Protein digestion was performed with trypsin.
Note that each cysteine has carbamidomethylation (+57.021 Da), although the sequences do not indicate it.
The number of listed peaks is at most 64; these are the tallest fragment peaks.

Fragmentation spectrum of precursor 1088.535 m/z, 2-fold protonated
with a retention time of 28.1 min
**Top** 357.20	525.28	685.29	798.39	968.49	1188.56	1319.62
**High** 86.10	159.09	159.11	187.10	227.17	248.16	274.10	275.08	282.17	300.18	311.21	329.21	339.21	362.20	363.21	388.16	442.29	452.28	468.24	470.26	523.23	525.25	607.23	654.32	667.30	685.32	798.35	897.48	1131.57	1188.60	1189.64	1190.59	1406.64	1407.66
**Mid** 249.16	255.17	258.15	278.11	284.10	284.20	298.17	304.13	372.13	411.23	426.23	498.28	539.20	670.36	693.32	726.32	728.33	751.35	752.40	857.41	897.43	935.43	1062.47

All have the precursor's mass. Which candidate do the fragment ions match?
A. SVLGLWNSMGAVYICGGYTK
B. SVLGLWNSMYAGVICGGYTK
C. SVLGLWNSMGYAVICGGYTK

C fits best. Matched ions (b and y): 12 for A, 12 for B and 14 for C.

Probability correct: 99%
Peak annotations: 86.10 [imm(L/I)] | 159.09 [imm(W)] | 187.10 [b2] | 248.16 [y2] | 275.08 [int CGG] | 282.17 [b3-H2O] | 339.21 [b4-H2O] | 357.20 [b4] | 388.16 [int WNS] | 411.23 [y3] | 452.28 [b5-H2O] | 468.24 [y4] | 525.28 [y5] | 667.30 [y6-H2O] | 685.29 [y6] | 752.40 [b7-H2O] | 798.39 [y7] | 897.43 [y8] | 968.49 [y9] | 1131.57 [y10] | 1188.56 [y11] | 1190.59 [b11-H2O] | 1319.62 [y12] | 1406.64 [y13] | 1407.66 [y13 M+1]